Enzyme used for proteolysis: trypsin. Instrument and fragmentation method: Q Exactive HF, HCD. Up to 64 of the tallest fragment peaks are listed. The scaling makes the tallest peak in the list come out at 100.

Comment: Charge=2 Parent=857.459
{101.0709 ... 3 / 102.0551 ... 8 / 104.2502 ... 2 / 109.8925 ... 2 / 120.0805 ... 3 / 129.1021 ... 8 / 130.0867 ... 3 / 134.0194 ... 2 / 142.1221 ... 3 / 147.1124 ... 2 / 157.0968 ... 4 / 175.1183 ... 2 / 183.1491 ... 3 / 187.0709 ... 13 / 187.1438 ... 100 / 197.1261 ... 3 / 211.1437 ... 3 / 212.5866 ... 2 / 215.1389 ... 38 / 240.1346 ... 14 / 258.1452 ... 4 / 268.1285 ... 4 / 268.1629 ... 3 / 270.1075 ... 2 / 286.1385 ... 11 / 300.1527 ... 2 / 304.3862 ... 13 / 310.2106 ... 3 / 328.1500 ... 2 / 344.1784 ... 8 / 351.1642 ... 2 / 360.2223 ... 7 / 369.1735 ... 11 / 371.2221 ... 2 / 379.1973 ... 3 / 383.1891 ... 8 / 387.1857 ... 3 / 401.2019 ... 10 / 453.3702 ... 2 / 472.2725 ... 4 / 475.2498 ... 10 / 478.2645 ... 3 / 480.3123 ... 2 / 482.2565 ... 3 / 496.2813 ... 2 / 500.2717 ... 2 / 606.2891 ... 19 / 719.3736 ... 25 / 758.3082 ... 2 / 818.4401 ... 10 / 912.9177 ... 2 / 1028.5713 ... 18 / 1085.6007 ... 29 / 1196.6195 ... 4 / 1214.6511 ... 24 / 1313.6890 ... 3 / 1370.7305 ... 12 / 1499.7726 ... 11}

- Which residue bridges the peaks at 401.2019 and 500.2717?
  The two peaks differ by 99.0698; this matches valine (V), residue mass 99.0684.

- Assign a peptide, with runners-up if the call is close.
  TIEGVEGPLVIMDNVK
Certainty: near certain

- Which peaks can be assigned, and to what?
  y1 = 147.1124, y3 = 360.2223, y4 = 475.2498, y5 = 606.2891, y6 = 719.3736, y7 = 818.4401, y9 = 1028.5713, y10 = 1085.6007, y11 = 1214.6511, y13 = 1370.7305, y14 = 1499.7726, b2 = 215.1389, b3 = 344.1784, b4 = 401.2019, b5 = 500.2717, y1-H2O = 129.1021, y1-NH3 = 130.0867, y11-H2O = 1196.6195, b2-H2O = 197.1261, b4-H2O = 383.1891, b5-H2O = 482.2565, a2 = 187.1438, a5 = 472.2725, internal GV = 157.0968, internal PL-CO = 183.1491, internal EG = 187.0709, internal PL = 211.1437, internal EGV-H2O = 268.1285, internal GPL = 268.1629, internal EGV = 286.1385, internal IEG = 300.1527, internal PLV = 310.2106, immonium E = 102.0551

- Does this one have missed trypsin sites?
  Zero.

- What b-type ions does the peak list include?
  b2, b3, b4 and b5.

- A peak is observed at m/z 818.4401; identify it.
  The signal at m/z 818.4401 is annotated y7: the last 7 residues (VIMDNVK), charge 1+.